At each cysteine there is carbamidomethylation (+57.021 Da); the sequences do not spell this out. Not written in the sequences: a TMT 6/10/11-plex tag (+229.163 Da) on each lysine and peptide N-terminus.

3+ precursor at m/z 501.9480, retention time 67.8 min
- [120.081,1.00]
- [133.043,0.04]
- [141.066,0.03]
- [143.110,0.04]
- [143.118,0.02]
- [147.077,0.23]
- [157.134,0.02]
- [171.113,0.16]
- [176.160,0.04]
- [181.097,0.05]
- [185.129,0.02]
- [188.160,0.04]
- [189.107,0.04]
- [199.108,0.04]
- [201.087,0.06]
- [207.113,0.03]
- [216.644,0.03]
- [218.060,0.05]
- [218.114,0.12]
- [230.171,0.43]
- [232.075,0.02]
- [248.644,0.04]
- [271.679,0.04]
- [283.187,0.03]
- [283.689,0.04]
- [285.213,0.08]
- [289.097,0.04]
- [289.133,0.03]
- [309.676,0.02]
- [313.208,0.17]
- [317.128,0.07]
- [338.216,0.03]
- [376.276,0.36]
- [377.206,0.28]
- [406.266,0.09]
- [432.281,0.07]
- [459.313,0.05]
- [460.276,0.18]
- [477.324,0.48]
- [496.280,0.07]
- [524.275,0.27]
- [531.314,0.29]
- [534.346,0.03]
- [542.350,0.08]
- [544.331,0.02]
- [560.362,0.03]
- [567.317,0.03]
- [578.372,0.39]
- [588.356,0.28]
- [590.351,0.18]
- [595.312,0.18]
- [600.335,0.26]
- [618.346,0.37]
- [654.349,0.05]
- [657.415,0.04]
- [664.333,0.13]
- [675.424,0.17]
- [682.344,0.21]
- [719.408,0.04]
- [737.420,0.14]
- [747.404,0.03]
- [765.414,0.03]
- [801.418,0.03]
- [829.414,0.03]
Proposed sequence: M[Oxidation]FASFPTTK [firm, 99%]
Modified residues: oxidation on M1 | Formula: C64[13C]8H112N12[15N]2O18S | Precursor error: +0.9 ppm | Share of listed intensity explained: 66% | Neutral mass: 1502.822 Da | Order not shown by the fragments: none
Peak identities:
376.276  y1
477.324  y2
578.372  y3
675.424  y4
338.216  y4^2
377.206  b1
524.275  b2
595.312  b3
682.344  b4
829.414  b5
459.313  y2-18
560.362  y3-18
657.415  y4-18
460.276  b2-64
531.314  b3-64
618.346  b4-64
664.333  b4-18
765.414  b5-64
567.317  a3
654.349  a4
801.418  a5
171.113  int. PT-28
181.097  int. PT-18
199.108  int. PT
120.081  F immonium
230.171  intact tag

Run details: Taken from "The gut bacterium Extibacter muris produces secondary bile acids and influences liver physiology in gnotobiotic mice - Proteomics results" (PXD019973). organism=Mus musculus. Conditions of this sample: material: liver. Digestion was done with trypsin. Data acquired on Q Exactive HF.